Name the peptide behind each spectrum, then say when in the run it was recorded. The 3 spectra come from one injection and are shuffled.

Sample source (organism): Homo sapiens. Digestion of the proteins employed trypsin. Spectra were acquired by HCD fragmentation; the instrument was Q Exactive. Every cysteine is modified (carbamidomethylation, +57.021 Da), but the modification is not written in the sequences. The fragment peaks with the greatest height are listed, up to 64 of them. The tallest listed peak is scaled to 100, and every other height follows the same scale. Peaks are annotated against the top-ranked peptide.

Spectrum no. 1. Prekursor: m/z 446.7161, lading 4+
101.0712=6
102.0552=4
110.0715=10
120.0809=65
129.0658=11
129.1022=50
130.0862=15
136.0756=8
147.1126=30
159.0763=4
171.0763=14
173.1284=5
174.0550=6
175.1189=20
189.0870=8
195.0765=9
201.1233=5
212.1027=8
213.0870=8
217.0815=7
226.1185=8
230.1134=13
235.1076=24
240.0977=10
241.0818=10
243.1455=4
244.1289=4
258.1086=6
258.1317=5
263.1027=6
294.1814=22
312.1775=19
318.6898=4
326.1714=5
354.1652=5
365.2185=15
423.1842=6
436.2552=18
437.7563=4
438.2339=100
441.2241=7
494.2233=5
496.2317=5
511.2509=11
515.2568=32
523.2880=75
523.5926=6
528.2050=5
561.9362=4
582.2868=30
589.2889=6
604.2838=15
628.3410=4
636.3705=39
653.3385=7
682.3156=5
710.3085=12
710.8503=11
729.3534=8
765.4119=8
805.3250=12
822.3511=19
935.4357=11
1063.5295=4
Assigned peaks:
175.1189 → y1
312.1775 → y2
441.2241 → y3
604.2838 → y4
822.3511 → y5
935.4357 → y6
1063.5295 → y7
589.2889 → y8++
653.3385 → y9++
710.8503 → y10++
217.0815 → b2
805.3250 → y5-NH3
189.0870 → a2
102.0552 → imm E
110.0715 → imm H
120.0809 → imm F
136.0756 → imm Y
Hits:
  TDFDKNKIW[Dioxidation]YEHR [90%]
Retention time: 23.6 min

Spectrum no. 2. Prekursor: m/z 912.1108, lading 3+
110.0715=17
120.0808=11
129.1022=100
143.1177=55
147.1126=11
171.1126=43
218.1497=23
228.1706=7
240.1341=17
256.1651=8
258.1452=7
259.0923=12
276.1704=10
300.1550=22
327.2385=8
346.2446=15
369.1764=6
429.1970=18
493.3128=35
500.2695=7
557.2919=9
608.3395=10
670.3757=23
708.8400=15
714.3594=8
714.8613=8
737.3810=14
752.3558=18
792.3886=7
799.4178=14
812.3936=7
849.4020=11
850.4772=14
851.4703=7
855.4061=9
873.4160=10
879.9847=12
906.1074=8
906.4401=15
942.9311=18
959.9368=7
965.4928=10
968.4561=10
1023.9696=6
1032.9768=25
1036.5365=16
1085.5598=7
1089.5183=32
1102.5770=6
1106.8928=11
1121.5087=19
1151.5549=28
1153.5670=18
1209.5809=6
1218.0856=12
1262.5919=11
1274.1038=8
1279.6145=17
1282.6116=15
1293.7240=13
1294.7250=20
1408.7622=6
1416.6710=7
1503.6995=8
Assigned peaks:
147.1126 → y1
218.1497 → y2
346.2446 → y3
493.3128 → y4
608.3395 → y5
737.3810 → y6
965.4928 → y8
1036.5365 → y9
1151.5549 → y10
1279.6145 → y11
1416.6710 → y12
708.8400 → y12++
1503.6995 → y13
752.3558 → y13++
873.4160 → y15++
968.4561 → y16++
1032.9768 → y17++
1089.5183 → y18++
1153.5670 → y19++
1218.0856 → y20++
812.3936 → y20+++
1282.6116 → y21++
855.4061 → y21+++
171.1126 → b2
300.1550 → b3
429.1970 → b4
557.2919 → b5
670.3757 → b6
799.4178 → b7
1102.5770 → b9
792.3886 → b13++
942.9311 → b16++
1121.5087 → b19++
129.1022 → y1-H2O
1262.5919 → y11-NH3
959.9368 → y16-NH3++
1023.9696 → y17-H2O++
1209.5809 → y20-NH3++
1274.1038 → y21-NH3++
143.1177 → a2
906.1074 → parent-H2O+++
906.4401 → parent-NH3+++
240.1341 → int(EK-H2O)
258.1452 → int(EK)
259.0923 → int(EE)
276.1704 → int(FK)
500.2695 → int(EEKI)
110.0715 → imm H
120.0808 → imm F
Hits:
  AVEEKIEW[Trp->Kynurenin]LESHQDADIEDFKAK [90%]
Retention time: 43.6 min

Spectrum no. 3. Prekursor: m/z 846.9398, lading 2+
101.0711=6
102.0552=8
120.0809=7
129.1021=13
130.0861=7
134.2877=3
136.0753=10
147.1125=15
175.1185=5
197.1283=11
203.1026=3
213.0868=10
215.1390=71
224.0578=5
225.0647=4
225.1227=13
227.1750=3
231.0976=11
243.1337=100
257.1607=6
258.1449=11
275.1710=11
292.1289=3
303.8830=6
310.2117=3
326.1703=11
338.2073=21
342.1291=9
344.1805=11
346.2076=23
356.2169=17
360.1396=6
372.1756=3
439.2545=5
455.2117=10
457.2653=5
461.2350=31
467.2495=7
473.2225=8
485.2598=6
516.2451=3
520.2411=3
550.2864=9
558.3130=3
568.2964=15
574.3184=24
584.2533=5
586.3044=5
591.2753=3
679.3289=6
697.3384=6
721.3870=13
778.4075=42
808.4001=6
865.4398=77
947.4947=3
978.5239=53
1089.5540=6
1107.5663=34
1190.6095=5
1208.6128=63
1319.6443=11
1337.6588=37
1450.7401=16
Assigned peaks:
147.1125 → y1
275.1710 → y2
346.2076 → y3
461.2350 → y4
574.3184 → y5
721.3870 → y6
778.4075 → y7
865.4398 → y8
978.5239 → y9
1107.5663 → y10
1208.6128 → y11
1337.6588 → y12
1450.7401 → y13
243.1337 → b2
356.2169 → b3
485.2598 → b4
586.3044 → b5
129.1021 → y1-H2O
130.0861 → y1-NH3
257.1607 → y2-H2O
258.1449 → y2-NH3
1089.5540 → y10-H2O
1190.6095 → y11-H2O
1319.6443 → y12-H2O
225.1227 → b2-H2O
338.2073 → b3-H2O
467.2495 → b4-H2O
568.2964 → b5-H2O
697.3384 → b6-H2O
102.0552 → a1
215.1390 → a2
457.2653 → a4
558.3130 → a5
203.1026 → int(Q[Deamidated]T-CO)
213.0868 → int(Q[Deamidated]T-H2O)
227.1750 → int(LL)
231.0976 → int(Q[Deamidated]T)
292.1289 → int(SGF)
326.1703 → int(LQ[Deamidated]T-H2O)
342.1291 → int(Q[Deamidated]TE-H2O)
344.1805 → int(LQ[Deamidated]T)
360.1396 → int(Q[Deamidated]TE)
473.2225 → int(LQ[Deamidated]TE)
101.0711 → imm Q
120.0809 → imm F
Hits:
  ELLQ[Deamidated]TELSGFLDAQK [99%]
Retention time: 56.0 min